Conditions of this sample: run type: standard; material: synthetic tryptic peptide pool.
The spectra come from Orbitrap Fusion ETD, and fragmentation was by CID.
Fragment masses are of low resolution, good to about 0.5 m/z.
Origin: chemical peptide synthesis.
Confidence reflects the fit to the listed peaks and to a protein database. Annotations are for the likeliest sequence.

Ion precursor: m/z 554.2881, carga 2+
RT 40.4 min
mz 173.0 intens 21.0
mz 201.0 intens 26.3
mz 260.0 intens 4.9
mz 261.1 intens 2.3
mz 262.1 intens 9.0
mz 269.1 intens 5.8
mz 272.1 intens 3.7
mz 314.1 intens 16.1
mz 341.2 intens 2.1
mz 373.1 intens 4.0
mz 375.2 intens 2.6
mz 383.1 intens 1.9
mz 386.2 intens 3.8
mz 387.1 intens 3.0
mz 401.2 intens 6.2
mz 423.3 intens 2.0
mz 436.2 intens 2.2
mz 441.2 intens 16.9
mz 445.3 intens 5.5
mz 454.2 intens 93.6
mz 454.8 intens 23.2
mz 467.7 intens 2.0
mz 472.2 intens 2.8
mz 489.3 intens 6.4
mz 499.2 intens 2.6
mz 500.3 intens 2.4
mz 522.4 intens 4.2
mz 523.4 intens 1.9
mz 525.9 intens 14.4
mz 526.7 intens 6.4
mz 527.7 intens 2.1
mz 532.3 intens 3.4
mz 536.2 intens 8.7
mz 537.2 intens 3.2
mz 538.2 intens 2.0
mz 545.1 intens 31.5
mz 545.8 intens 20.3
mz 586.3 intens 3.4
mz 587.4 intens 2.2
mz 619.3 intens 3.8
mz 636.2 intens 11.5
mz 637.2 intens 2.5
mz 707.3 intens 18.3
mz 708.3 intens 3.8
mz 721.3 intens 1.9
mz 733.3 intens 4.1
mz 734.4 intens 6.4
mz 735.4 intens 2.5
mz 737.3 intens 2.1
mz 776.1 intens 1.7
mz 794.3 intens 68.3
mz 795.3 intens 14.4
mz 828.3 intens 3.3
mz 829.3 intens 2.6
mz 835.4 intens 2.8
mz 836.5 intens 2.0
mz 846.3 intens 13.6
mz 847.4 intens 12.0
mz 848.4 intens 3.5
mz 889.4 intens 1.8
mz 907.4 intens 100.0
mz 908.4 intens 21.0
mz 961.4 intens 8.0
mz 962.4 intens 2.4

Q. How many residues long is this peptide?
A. 10 residues long.

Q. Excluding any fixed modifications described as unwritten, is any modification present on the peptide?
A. Yes. To report: oxidation on M6.

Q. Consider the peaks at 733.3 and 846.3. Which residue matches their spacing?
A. The spacing comes out at 113.0. That corresponds to leucine or isoleucine (L/I), residue mass 113.1.

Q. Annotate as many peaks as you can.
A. y2 +DK (262.1); y3 +L (375.2); y4 +N (489.3); y5 +M(ox) (636.2); y6 +A (707.3); y7 +S (794.3); y8 +L (907.4); b2 +SI (201.0); b3 +L (314.1); b4 +S (401.2); b7 +AM(ox)N (733.3); b8 +L (846.3); b9 +D (961.4); y8-H2O (889.4); b4-H2O (383.1); b8-H2O (828.3); a2 (173.0); a4 (373.1); y8++ or b5-H2O (454.2); precursor-H2O++ (545.1); y5 iso1 (637.2); y6 iso1 (708.3); y7 iso1 (795.3); y8 iso1 (908.4); b9 iso1 (962.4)

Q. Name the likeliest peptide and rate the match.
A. SILSAM(ox)NLDK (confidence 99%)

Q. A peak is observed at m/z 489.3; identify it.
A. m/z 489.3 represents y4, namely the last 4 residues (NLDK), charge 1+.